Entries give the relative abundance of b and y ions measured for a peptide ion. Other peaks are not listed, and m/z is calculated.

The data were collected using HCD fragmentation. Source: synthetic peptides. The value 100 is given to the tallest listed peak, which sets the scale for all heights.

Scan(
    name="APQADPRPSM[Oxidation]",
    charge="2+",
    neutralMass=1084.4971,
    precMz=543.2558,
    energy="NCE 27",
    msms=[(166.053,54,"y1"),(169.097,15,"b2"),(297.156,6,"b3"),(350.138,6,"y3"),(368.193,8,"b4"),(459.211,12,"y8^2"),(460.733,12,"b9^2"),(483.220,37,"b5"),(507.737,85,"y9^2"),(603.292,100,"y5"),(718.319,13,"y6"),(789.356,25,"y7"),(917.415,29,"y8"),(920.458,31,"b9")]
)

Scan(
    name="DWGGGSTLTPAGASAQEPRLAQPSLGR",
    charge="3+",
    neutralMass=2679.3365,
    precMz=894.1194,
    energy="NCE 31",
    msms=[(175.119,2,"y1"),(302.114,5,"b2"),(359.135,2,"b3"),(416.156,2,"b4"),(473.178,3,"b5"),(529.309,2,"y5"),(547.825,6,"y10^2"),(560.210,2,"b6"),(661.258,2,"b7"),(711.894,1,"y13^2"),(755.410,3,"y14^2"),(774.342,3,"b8"),(790.929,2,"y15^2"),(819.440,7,"y16^2"),(854.958,3,"y17^2"),(875.389,3,"b9"),(903.484,100,"y18^2"),(954.008,43,"y19^2"),(1010.550,19,"y20^2"),(1061.074,15,"y21^2"),(1094.643,4,"y10"),(1104.590,7,"y22^2"),(1133.101,5,"y23^2"),(1161.612,4,"y24^2"),(1190.122,11,"y25^2")]
)

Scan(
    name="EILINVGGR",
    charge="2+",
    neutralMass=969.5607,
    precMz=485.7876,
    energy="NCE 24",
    msms=[(175.119,1,"y1"),(232.140,2,"y2"),(243.134,32,"b2"),(289.162,26,"y3"),(308.182,6,"y6^2"),(356.218,16,"b3"),(364.724,10,"y7^2"),(388.230,18,"y4"),(421.266,2,"y8^2"),(469.302,2,"b4"),(502.273,100,"y5"),(615.357,50,"y6"),(728.441,62,"y7")]
)

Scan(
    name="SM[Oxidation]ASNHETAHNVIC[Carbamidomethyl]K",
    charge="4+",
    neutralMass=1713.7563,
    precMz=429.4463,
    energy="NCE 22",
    msms=[(235.075,9,"b2"),(306.112,1,"b3"),(307.143,2,"y2"),(317.173,1,"y5^2"),(322.626,3,"b6^2"),(361.482,3,"b10^3"),(385.703,2,"y6^2"),(387.148,1,"b7^2"),(399.496,6,"b11^3"),(403.533,2,"y10^3"),(420.228,10,"y3"),(432.519,4,"b12^3"),(441.547,2,"y11^3"),(470.558,11,"y12^3"),(471.745,6,"y8^2"),(494.237,100,"y13^3"),(519.296,3,"y4"),(536.266,6,"y9^2"),(541.720,2,"b10^2"),(543.249,13,"y14^3"),(598.741,1,"b11^2"),(604.796,2,"y10^2"),(633.339,5,"y5"),(648.275,1,"b12^2"),(704.817,1,"b13^2"),(705.333,2,"y12^2")]
)

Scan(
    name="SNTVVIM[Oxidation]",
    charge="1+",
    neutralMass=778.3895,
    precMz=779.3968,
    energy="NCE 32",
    msms=[(166.053,100,"y1"),(202.082,20,"b2"),(279.137,77,"y2"),(303.130,75,"b3"),(378.206,31,"y3"),(402.198,71,"b4"),(501.267,28,"b5")]
)

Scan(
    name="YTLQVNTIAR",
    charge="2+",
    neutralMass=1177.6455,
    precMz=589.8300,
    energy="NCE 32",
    msms=[(175.119,9,"y1"),(246.156,10,"y2"),(265.118,37,"b2"),(359.240,7,"y3"),(378.202,2,"b3"),(401.233,3,"y7^2"),(457.775,4,"y8^2"),(460.288,12,"y4"),(506.261,6,"b4"),(574.331,64,"y5"),(605.329,1,"b5"),(673.399,100,"y6"),(801.458,84,"y7"),(914.542,70,"y8"),(1015.589,16,"y9")]
)

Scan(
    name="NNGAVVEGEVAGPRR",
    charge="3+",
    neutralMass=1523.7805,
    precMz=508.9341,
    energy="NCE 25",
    msms=[(175.119,2,"y1"),(229.093,18,"b2"),(286.115,9,"b3"),(328.204,2,"y6^2"),(357.152,6,"b4"),(421.236,14,"y8^2"),(456.220,2,"b5"),(485.757,29,"y9^2"),(535.291,92,"y10^2"),(556.331,1,"y5"),(584.825,76,"y11^2"),(620.344,26,"y12^2"),(648.855,100,"y13^2"),(705.876,10,"y14^2")]
)

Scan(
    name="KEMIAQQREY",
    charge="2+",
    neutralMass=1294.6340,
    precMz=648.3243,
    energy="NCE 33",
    msms=[(182.081,1,"y1"),(258.145,12,"b2"),(389.185,15,"b3"),(467.225,9,"y3"),(493.266,4,"b8^2"),(502.269,11,"b4"),(557.787,7,"b9^2"),(573.307,5,"b5"),(595.283,15,"y4"),(701.365,2,"b6"),(723.342,29,"y5"),(794.379,100,"y6"),(829.424,2,"b7"),(907.463,49,"y7"),(1038.504,97,"y8"),(1167.546,71,"y9")]
)

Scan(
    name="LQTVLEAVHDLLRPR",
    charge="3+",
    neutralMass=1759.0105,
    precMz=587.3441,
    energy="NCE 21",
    msms=[(242.150,27,"b2"),(343.198,6,"b3"),(442.266,2,"b4"),(538.820,3,"y9^2"),(603.341,6,"y10^2"),(659.883,17,"y11^2"),(709.417,15,"y12^2"),(759.941,100,"y13^2"),(823.970,6,"y14^2")]
)

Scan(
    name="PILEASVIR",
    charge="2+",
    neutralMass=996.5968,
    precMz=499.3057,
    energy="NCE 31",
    msms=[(175.119,4,"y1"),(211.144,32,"b2"),(324.228,5,"b3"),(387.271,1,"y3"),(453.271,3,"b4"),(474.303,6,"y4"),(545.341,21,"y5"),(674.383,33,"y6"),(787.467,100,"y7"),(900.551,20,"y8")]
)